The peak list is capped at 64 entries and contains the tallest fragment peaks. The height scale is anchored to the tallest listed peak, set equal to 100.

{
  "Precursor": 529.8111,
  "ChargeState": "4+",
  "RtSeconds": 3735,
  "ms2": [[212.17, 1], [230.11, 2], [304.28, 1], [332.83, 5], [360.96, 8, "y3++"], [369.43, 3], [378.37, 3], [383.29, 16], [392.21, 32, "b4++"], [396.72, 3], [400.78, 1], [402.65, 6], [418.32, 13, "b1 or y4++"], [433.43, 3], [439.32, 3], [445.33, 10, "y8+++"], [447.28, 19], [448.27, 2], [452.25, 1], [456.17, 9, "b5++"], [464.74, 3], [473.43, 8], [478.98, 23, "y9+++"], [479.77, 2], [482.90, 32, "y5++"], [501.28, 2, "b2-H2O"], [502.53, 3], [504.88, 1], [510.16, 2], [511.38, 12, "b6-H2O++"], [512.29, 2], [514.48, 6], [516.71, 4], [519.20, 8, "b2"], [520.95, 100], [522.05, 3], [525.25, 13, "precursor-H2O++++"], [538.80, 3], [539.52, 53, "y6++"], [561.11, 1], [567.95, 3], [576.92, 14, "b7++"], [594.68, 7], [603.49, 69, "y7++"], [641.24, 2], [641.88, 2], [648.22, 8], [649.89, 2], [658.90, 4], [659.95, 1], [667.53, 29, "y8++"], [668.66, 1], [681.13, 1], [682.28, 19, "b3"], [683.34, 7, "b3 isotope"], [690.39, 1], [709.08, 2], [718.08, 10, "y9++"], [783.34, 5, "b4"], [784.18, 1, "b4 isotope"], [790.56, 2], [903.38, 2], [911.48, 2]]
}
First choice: [TMTpro]-LTYTQQLEDLK[TMTpro]R 0.99
Mods: a TMTpro tag on the N-terminus and a TMTpro tag on K11; Chemical formula: C82[13C]14H160N20[15N]4O28; Calculated monoisotopic mass: 2115.2185 Da; Intensity explained: 60%; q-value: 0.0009; Taxon: Homo sapiens; Residues the ladder does not order: L1-T2, E8-D9, L10-R12

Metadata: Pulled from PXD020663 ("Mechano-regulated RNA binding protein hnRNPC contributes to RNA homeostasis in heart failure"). The sample analysed here came from Homo sapiens. Protease: trypsin. Data were collected with CID fragmentation on Orbitrap Fusion Lumos. Fragment tolerance: 0.5 m/z.